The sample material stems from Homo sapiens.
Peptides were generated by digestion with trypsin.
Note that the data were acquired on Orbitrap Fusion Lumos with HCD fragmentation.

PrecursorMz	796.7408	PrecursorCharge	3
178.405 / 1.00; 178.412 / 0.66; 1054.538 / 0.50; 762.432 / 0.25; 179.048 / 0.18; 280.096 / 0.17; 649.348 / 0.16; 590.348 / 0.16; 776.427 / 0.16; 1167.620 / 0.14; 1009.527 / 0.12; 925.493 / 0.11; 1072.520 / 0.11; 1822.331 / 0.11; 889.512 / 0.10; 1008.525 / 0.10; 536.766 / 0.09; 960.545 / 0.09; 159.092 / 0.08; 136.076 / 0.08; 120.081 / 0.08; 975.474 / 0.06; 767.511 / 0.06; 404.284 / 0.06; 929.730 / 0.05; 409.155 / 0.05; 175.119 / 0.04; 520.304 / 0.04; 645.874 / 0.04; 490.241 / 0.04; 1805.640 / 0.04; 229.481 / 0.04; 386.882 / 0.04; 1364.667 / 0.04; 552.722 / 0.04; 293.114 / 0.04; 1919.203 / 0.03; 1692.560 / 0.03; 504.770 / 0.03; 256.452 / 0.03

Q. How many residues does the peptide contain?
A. Its length is 17 residues.

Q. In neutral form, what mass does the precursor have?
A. 2387.201 Da; that is (m/z − 1.00728) times 3.

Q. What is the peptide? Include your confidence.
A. (+304.21)-VADWLAQNNPPQM(+15.99)LWER [very strong, 99%]

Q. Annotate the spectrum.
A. imm(W) 159.092 | y1+ 175.119 | b1+ 404.284 | y3+ 490.241 | y8-CH4SO++ 504.770 | y8++ 536.766 | b3+ 590.348 | b4+ 776.427 | b5+ 889.512 | b6+ 960.545 | y7+ 975.474 | y8-CH4SO+ 1008.525 | y8-CH4SO+ iso1 1009.527 | y8+ 1072.520 | y11-CH4SO+ 1364.667

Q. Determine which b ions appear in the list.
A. b1, b3, b4, b5 and b6.

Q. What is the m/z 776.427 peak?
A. What appears at m/z 776.427 is b4+, namely the first 4 residues (VADW), charge 1+.

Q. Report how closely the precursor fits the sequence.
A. Against the calculated m/z of 796.7412, the error is -0.5 ppm.